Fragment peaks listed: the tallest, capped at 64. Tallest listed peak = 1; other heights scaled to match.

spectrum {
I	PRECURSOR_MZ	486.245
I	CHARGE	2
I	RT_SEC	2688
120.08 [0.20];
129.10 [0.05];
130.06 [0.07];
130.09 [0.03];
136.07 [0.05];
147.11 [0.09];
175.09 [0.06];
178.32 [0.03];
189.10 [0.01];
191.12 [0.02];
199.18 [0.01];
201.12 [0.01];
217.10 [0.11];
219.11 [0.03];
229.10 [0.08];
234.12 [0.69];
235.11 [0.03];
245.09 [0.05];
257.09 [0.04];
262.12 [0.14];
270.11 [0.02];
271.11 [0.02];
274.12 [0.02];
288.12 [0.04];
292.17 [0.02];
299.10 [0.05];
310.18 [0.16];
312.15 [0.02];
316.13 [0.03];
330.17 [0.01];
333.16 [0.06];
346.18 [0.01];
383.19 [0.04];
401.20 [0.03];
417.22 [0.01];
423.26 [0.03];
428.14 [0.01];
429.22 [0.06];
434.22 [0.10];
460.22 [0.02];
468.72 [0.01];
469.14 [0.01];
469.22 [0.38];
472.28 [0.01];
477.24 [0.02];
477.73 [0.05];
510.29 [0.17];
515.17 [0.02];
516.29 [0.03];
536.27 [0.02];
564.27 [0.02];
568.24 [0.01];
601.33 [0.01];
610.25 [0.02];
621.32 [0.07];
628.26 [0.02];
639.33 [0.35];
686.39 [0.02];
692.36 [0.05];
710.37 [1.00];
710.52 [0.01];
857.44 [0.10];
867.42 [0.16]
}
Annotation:
- 147.11: y1 +K
- 310.18: y2 +Y
- 423.26: y3 +L
- 510.29: y4 +S
- 639.33: y5 +E
- 710.37: y6 +A
- 857.44: y7 +F
- 429.22: y7++
- 262.12: b2 +NF
- 333.16: b3 +A
- 129.10: y1-H2O
- 130.09: y1-NH3
- 292.17: y2-H2O
- 621.32: y5-H2O
- 692.36: y6-H2O
- 245.09: b2-NH3
- 316.13: b3-NH3
- 234.12: a2
- 477.24: precursor-H2O++
- 477.73: precursor-NH3++
- 191.12: int FA-CO
- 201.12: int SL
- 219.11: int FA
- 270.11: int AES-H2O
- 288.12: int AES
- 312.15: int ESL-H2O
- 330.17: int ESL
- 401.20: int AESL
- 120.08: F immonium
- 136.07: Y immonium
Interpretation: NFAESLYK
Certainty: 99%
Lower-ranked matches: none close
Modifications: none | Bond coverage: 7 of 7 | Measured neutral mass: 970.475 Da | Order taken from the database: none

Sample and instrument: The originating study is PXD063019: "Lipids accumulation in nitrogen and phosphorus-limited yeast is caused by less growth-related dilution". The study covers Yarrowia lipolytica and Rhodotorula toruloides. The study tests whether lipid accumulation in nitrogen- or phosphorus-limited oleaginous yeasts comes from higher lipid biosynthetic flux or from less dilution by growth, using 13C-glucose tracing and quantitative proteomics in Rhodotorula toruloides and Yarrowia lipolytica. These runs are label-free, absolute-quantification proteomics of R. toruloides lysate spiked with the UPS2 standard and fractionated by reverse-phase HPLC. The sample: strain: IFO0880; material: cells; method: label-free data-dependent acquisition, Orbitrap Fusion Lumos. Cleavage enzyme: trypsin. Fragmentation was carried out by HCD.